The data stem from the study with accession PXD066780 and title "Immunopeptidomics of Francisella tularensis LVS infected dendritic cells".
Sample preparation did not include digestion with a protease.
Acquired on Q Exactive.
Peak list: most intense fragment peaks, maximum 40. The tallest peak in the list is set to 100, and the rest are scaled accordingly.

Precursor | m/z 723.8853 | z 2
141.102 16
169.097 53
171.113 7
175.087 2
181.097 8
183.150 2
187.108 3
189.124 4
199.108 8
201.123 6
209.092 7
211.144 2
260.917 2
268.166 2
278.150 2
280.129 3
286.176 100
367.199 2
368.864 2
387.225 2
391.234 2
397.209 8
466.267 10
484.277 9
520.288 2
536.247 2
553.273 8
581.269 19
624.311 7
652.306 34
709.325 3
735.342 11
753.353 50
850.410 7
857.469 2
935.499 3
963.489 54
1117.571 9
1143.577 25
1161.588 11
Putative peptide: DLSQHATPLPTPAV (confident, 99%)
Modifications: none; Theoretical neutral mass: 1445.7514 Da; Bonds covered: 8 of 13; Taxon: Mus musculus
Interpreted peaks:
- 189.124: y2
- 286.176: y3
- 387.225: y4
- 484.277: y5
- 581.269: b5
- 652.306: b6
- 753.353: b7
- 850.410: b8
- 963.489: b9
- 1161.588: b11
- 171.113: y2-H2O
- 268.166: y3-H2O
- 466.267: y5-H2O
- 735.342: b7-H2O
- 1143.577: b11-H2O
- 201.123: a2
- 553.273: a5
- 624.311: a6
- 935.499: a9
- 141.102: int PA-CO
- 169.097: int PA
- 181.097: int TP-H2O
- 183.150: int PL-CO
- 199.108: int TP
- 211.144: int PL
- 367.199: int PTPA